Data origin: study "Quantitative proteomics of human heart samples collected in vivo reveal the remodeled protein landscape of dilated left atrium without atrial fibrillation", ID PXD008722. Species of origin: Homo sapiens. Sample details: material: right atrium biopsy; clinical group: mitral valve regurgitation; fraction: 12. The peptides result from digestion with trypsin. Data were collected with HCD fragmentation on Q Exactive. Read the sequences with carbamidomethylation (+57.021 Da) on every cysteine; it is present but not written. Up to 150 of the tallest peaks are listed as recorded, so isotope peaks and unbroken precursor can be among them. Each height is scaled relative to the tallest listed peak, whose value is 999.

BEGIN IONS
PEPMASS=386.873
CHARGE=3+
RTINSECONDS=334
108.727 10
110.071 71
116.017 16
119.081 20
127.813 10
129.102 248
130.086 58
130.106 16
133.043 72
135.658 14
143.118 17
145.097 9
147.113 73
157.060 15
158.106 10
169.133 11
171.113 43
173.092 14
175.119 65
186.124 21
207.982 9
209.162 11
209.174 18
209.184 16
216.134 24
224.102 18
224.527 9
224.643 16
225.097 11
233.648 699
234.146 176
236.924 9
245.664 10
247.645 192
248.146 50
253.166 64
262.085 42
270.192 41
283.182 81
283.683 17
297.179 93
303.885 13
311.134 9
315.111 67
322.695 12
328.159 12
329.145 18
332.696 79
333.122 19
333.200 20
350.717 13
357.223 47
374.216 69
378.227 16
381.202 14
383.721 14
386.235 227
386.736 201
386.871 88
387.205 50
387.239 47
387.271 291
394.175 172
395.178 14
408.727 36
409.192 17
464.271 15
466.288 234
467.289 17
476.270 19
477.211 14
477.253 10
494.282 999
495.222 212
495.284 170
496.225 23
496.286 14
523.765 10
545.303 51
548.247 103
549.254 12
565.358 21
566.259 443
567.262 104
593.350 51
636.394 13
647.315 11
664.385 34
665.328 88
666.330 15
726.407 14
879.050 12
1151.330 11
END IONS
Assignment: IRSHVATCSK [0.99]
Modified residues: only the fixed ones; Chemical formula: C47H83N17O15S; Share of listed intensity explained: 68%; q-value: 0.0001
Peaks accounted for:
147.113  y1
234.146  y2
394.175  y3
495.222  y4
566.259  y5
665.328  y6
270.192  b2
357.223  b3
494.282  b4
247.645  b4 2+
593.350  b5
297.179  b5 2+
664.385  b6
332.696  b6 2+
129.102  y1-H2O
130.086  y1-NH3
216.134  y2-H2O
477.211  y4-H2O
548.247  y5-H2O
647.315  y6-H2O
253.166  b2-NH3
476.270  b4-H2O
477.253  b4-NH3
374.216  b7-H2O 2+
466.288  a4
565.358  a5
636.394  a6
386.871  precursor 3+
143.118  int. VA-CO
145.097  int. AT-CO
171.113  int. VA
173.092  int. AT
225.097  int. SH
262.085  int. TC
315.111  int. ATC-H2O
333.122  int. ATC
110.071  immonium H
133.043  immonium C(cam)
130.106  y1-H2O isotope
248.146  b4 2+ isotope
333.200  b6 2+ isotope
387.205  precursor 3+ isotope
395.178  y3 isotope
467.289  a4 isotope
495.284  b4 isotope
496.225  y4 isotope
496.286  b4 2nd isotope
549.254  y5-H2O isotope
567.262  y5 isotope
666.330  y6 isotope